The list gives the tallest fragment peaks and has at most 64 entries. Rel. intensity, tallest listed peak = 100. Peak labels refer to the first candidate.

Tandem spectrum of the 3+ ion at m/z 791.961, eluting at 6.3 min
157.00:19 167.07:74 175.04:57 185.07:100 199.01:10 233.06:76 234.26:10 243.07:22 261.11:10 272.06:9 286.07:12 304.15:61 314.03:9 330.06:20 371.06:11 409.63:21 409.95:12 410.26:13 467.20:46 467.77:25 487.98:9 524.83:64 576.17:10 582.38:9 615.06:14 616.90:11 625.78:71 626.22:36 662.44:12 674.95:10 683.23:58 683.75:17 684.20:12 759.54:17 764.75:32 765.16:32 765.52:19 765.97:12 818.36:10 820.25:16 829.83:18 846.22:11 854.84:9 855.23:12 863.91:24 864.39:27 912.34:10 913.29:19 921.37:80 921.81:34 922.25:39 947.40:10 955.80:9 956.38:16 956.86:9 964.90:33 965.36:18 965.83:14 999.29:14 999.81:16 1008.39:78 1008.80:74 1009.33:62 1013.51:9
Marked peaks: {"157.00": "y1-H2O", "175.04": "y1", "233.06": "a2", "243.07": "b2-H2O", "261.11": "b2", "286.07": "y2-H2O", "304.15": "y2", "330.06": "b3-H2O", "409.95": "y6^2", "467.20": "y7^2", "524.83": "y8^2", "582.38": "y9^2", "625.78": "y10^2", "662.44": "y5", "683.23": "y11^2", "759.54": "prec-H3PO4^3", "764.75": "y12^2", "818.36": "y6", "829.83": "y13^2", "846.22": "b7", "863.91": "y14-H3PO4^2", "913.29": "y14^2", "921.37": "y15-H3PO4^2", "964.90": "y16-H3PO4^2", "1008.39": "y17-H3PO4^2"}
Likeliest peptide: EMSSDS[+79.9663]EYDSDDDRTKEER
Confidence: 95%
Close rivals: nothing close
PTMs: phosphorylation on S6
Monoisotopic mass: 2372.8588 Da
Cleavages seen: 13 of 18
Protein: Eukaryotic translation initiation factor 5B (EIF5B, O60841)
Residues: 586-604
Neutral mass: 2372.861 Da
Order not fixed by the main ion series: E1-M2, S3-D5, T15-E17

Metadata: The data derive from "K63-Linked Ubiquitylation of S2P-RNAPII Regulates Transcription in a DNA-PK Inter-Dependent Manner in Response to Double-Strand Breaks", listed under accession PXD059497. Derived from Homo sapiens. Conditions of this sample: strain: U2OS; material: cell lysate immunoprecipitate; treatment: untreated control; antibody: control IgG; extract: immunoprecipitation, on-bead digestion. enzyme=trypsin. The instrument was Orbitrap Fusion Lumos, and the fragmentation method was HCD. MS2 resolution: low (0.5 m/z tolerance).